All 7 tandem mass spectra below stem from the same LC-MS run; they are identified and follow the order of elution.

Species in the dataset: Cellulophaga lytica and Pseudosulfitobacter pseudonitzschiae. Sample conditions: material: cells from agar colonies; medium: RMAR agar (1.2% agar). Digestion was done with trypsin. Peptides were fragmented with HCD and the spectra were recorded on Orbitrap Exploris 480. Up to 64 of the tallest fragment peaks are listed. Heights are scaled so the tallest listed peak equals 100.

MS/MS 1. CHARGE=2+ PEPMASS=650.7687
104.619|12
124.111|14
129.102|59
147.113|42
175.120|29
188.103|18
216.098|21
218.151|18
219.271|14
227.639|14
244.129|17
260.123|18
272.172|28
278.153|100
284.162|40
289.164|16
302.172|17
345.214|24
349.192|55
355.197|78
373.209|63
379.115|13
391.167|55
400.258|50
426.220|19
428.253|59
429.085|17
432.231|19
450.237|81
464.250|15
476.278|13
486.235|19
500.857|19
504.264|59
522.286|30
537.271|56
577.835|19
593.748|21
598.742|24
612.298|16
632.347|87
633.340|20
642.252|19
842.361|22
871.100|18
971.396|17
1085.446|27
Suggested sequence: NTNEDDWHNR
Reliability: fairly confident
Mods: none | Molecular formula: C52H73N19O21 | Intensity explained: 15% | Cleavages seen: 8 of 9 | Organism: Cellulophaga lytica | Measured neutral mass: 1299.523 Da | Order taken from the database: none
Annotated peaks: [(175.120, "y1"), (188.103, "a2"), (216.098, "b2"), (289.164, "y2"), (426.220, "y3"), (593.748, "y9++"), (612.298, "y4"), (642.252, "p-NH3++"), (842.361, "y6"), (971.396, "y7"), (1085.446, "y8")]

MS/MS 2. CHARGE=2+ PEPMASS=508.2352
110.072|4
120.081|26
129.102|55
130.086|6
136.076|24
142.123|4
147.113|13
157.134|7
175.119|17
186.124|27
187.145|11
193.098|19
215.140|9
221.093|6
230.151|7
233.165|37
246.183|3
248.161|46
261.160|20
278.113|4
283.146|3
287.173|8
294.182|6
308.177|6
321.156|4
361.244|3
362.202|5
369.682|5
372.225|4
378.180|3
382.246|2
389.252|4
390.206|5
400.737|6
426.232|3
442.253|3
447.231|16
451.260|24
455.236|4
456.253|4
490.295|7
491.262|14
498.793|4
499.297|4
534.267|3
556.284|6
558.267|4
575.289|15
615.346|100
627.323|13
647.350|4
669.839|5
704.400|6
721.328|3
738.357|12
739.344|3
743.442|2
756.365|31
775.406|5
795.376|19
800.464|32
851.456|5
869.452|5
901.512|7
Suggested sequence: GYGYQGGASR
Reliability: confident
Mods: none | Molecular formula: C43H62N14O15 | Intensity explained: 19% | Cleavages seen: 6 of 9 | Organism: Cellulophaga lytica | Measured neutral mass: 1014.456 Da | Order taken from the database: G1-Y2, G7-S9
Annotated peaks: [(136.076, "Y immonium"), (175.119, "y1"), (193.098, "a2"), (221.093, "b2"), (278.113, "b3"), (369.682, "y7++"), (390.206, "y4"), (447.231, "y5"), (558.267, "y6-NH3"), (575.289, "y6"), (721.328, "y7-NH3"), (738.357, "y7"), (795.376, "y8")]
Likely interfering peptide: FLEATGNHK (2+), giving y1 147.113, b2 261.160, y4 455.236, y5 556.284, y6 627.323, y7 756.365, y8 869.452

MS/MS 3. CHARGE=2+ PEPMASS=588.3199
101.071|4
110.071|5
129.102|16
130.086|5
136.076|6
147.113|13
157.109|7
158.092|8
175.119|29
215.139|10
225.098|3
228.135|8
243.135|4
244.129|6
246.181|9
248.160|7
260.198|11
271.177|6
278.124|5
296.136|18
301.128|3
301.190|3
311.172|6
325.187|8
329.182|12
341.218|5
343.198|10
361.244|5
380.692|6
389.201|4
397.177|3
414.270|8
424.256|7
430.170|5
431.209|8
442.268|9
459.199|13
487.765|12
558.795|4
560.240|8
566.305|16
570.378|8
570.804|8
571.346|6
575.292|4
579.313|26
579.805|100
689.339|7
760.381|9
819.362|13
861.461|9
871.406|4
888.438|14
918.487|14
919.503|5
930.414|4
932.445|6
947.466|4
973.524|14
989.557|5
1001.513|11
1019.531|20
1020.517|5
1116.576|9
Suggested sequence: RTGPYNAQIR
Reliability: confident
Mods: none | Molecular formula: C50H82N18O15 | Intensity explained: 47% | Cleavages seen: 8 of 9 | Organism: Cellulophaga lytica | Measured neutral mass: 1174.625 Da | Order taken from the database: P4-Y5
Annotated peaks: [(101.071, "Q immonium"), (136.076, "Y immonium"), (157.109, "y1-H2O"), (158.092, "y1-NH3"), (175.119, "y1"), (271.177, "y2-NH3"), (380.692, "b7++"), (575.292, "b5"), (579.313, "p-H2O++"), (579.805, "p-NH3++"), (689.339, "b6"), (760.381, "b7"), (861.461, "y7"), (871.406, "b8-NH3"), (888.438, "b8"), (918.487, "y8"), (973.524, "a9"), (1001.513, "b9"), (1019.531, "y9")]

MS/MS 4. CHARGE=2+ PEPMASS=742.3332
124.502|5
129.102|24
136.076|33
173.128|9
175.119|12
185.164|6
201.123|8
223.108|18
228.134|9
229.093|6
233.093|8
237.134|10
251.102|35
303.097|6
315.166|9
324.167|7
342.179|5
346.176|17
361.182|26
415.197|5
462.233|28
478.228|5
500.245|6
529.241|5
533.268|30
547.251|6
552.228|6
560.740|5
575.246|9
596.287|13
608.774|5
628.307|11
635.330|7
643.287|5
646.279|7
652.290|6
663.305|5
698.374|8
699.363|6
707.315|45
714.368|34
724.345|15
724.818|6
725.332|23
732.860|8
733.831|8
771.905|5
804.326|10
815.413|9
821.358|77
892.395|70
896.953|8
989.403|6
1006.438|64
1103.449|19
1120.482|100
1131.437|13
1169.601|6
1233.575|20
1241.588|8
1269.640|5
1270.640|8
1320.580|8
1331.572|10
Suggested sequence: YSINNANC[+71.0371]ATGER
Reliability: fairly confident
Organism: Cellulophaga lytica | Measured neutral mass: 1482.652 Da
Annotated peaks: [(136.076, "Y immonium"), (173.128, "int. SI-CO"), (175.119, "y1"), (201.123, "int. SI"), (223.108, "a2"), (228.134, "int. IN"), (229.093, "int. NN"), (233.093, "b2-H2O"), (251.102, "b2"), (315.166, "int. SIN"), (342.179, "int. INN"), (346.176, "b3-H2O"), (361.182, "y3"), (462.233, "y4"), (478.228, "b4"), (533.268, "y5"), (552.228, "y10-NH3++"), (560.740, "y10++"), (575.246, "b5-NH3"), (608.774, "y11-NH3++"), (646.279, "b6-NH3"), (652.290, "y12-NH3++"), (663.305, "b6"), (707.315, "y6"), (733.831, "p-NH3++"), (804.326, "y7-NH3"), (821.358, "y7"), (892.395, "y8"), (989.403, "y9-NH3"), (1006.438, "y9"), (1103.449, "y10-NH3"), (1120.482, "y10"), (1233.575, "y11"), (1320.580, "y12")]

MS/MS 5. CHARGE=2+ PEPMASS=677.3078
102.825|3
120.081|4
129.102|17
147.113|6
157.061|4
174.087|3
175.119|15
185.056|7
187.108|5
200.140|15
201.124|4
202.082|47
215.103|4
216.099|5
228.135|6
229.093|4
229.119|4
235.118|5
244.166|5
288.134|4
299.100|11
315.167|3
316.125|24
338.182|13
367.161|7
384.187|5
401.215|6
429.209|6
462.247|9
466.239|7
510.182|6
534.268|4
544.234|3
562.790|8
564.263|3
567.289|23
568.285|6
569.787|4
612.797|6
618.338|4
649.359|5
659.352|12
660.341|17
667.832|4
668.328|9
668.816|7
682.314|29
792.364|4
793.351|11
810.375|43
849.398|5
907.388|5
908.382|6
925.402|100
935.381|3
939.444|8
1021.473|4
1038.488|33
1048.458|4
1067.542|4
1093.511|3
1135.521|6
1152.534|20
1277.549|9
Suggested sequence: SNNLDQDTQYR
Reliability: confident
Mods: none | Molecular formula: C54H84N18O23 | Intensity explained: 67% | Cleavages seen: 9 of 10 | Organism: Cellulophaga lytica | Measured neutral mass: 1352.601 Da | Order taken from the database: S1-N2
Annotated peaks: [(174.087, "a2"), (175.119, "y1"), (185.056, "b2-NH3"), (200.140, "int. NL-CO"), (201.124, "int. LD-CO"), (202.082, "b2"), (228.135, "int. NL"), (229.093, "int. NN"), (229.119, "int. LD"), (288.134, "a3"), (299.100, "b3-NH3"), (316.125, "b3"), (338.182, "y2"), (401.215, "a4"), (429.209, "b4"), (466.239, "y3"), (544.234, "b5"), (567.289, "y4"), (682.314, "y5"), (792.364, "y6-H2O"), (793.351, "y6-NH3"), (810.375, "y6"), (907.388, "y7-H2O"), (908.382, "y7-NH3"), (925.402, "y7"), (1038.488, "y8"), (1152.534, "y9")]

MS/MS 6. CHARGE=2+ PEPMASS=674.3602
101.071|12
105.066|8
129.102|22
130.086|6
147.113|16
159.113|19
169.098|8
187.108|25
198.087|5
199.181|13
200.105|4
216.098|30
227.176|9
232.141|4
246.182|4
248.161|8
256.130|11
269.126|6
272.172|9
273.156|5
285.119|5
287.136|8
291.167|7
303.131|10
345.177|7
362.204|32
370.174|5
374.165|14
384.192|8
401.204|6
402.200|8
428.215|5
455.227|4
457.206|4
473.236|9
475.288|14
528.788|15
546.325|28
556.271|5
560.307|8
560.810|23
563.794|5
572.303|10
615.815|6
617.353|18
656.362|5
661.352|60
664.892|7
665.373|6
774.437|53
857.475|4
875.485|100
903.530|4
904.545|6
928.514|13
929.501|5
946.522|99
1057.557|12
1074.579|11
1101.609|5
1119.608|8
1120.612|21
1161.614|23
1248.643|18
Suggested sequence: VSSQATIDAINTK
Reliability: confident
Mods: none | Molecular formula: C56H98N16O22 | Intensity explained: 80% | Cleavages seen: 12 of 12 | Organism: Cellulophaga lytica | Measured neutral mass: 1346.706 Da | Order taken from the database: none
Annotated peaks: [(101.071, "Q immonium"), (129.102, "y1-H2O"), (130.086, "y1-NH3"), (147.113, "y1"), (159.113, "a2"), (169.098, "b2-H2O"), (187.108, "b2"), (198.087, "int. SQ-H2O"), (200.105, "int. QA"), (216.098, "int. SQ"), (248.161, "y2"), (256.130, "b3-H2O"), (269.126, "int. SQA-H2O"), (285.119, "int. SSQ-H2O"), (287.136, "int. SQA"), (303.131, "int. SSQ"), (345.177, "y3-NH3"), (362.204, "y3"), (374.165, "int. SSQA"), (384.192, "b4-H2O"), (401.204, "int. ATID"), (402.200, "b4"), (455.227, "b5-H2O"), (473.236, "b5"), (475.288, "y4"), (528.788, "y10-H2O++"), (546.325, "y5"), (556.271, "b6-H2O"), (572.303, "y11-H2O++"), (615.815, "y12-H2O++"), (661.352, "y6"), (774.437, "y7"), (857.475, "y8-H2O"), (875.485, "y8"), (928.514, "y9-H2O"), (929.501, "y9-NH3"), (946.522, "y9"), (1057.557, "y10-NH3"), (1074.579, "y10"), (1161.614, "y11"), (1248.643, "y12")]

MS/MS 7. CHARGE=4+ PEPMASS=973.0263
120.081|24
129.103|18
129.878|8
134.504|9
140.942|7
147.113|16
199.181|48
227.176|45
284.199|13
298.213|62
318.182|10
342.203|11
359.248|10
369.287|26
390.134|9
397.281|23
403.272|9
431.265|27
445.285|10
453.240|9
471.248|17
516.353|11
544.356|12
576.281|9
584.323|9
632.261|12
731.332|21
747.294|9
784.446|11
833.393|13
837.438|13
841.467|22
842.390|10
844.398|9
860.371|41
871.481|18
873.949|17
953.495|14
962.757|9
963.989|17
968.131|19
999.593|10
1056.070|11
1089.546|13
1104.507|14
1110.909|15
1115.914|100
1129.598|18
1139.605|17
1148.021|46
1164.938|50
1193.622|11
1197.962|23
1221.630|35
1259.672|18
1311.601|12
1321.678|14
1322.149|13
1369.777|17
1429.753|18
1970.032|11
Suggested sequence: ILAVFPDYLSKEQQFEDALAQLGELAKSPEANIIK
Reliability: fairly confident
Mods: none | Molecular formula: C178H282N42O55 | Intensity explained: 54% | Cleavages seen: 11 of 34 | Organism: Cellulophaga lytica | Measured neutral mass: 3888.076 Da | Order taken from the database: P6-K11, E12-L19, A20-L22, G23-A26, P29-I34
Annotated peaks: [(120.081, "F immonium"), (129.103, "y1-H2O"), (147.113, "y1"), (199.181, "a2"), (227.176, "b2"), (284.199, "int. LAV"), (298.213, "b3"), (318.182, "int. AVF"), (369.287, "a4"), (397.281, "b4"), (431.265, "int. LAVF"), (516.353, "a5"), (544.356, "b5"), (784.446, "y7"), (841.467, "y16++"), (871.481, "y8"), (999.593, "y9"), (1115.914, "y30+++"), (1164.938, "y31+++"), (1197.962, "y32+++"), (1221.630, "y33+++"), (1321.678, "y24++"), (1369.777, "y13")]